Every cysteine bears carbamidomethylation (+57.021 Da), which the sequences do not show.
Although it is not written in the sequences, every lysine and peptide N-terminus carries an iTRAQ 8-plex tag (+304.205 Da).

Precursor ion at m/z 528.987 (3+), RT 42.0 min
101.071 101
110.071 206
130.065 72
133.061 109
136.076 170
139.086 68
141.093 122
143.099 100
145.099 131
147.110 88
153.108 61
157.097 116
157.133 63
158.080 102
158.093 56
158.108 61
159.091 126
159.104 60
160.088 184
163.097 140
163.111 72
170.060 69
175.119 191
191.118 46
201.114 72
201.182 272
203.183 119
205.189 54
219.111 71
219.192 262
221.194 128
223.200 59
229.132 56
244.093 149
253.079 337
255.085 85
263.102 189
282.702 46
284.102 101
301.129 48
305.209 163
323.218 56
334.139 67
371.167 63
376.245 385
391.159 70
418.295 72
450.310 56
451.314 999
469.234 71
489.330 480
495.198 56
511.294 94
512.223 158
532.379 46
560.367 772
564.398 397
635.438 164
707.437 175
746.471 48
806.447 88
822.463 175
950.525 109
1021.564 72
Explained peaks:
* 451.314 = y1 +K
* 564.398 = y2 +I
* 282.702 = y2++
* 635.438 = y3 +A
* 376.245 = b1 +A
* 489.330 = b2 +L
* 560.367 = b3 +A
* 707.437 = b4 +F
* 822.463 = b5 +D
* 950.525 = b6 +Q
* 1021.564 = b7 +A
* 746.471 = y4-NH3
* 532.379 = a3
* 191.118 = int. AF-CO
* 219.111 = int. AF
* 244.093 = int. DQ
* 263.102 = int. FD
* 334.139 = int. AFD
* 391.159 = int. FDQ
* 101.071 = Imm-Q
* 305.209 = intact tag
Rank 1: ALAFDQAIK
Assignment confidence: high
Elemental formula: C59[13C]14H121N17[15N]2O19; Intensity explained: 50%; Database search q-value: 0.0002; Organism: Penaeus vannamei; Stretches of unproven order: none

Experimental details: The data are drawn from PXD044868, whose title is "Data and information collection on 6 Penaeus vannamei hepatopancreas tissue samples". Sample: Penaeus vannamei. The sample: material: hepatopancreas; treatment: white spot syndrome virus infection; time: 12 h post infection. The digesting enzyme was trypsin. Measured on Q Exactive HF.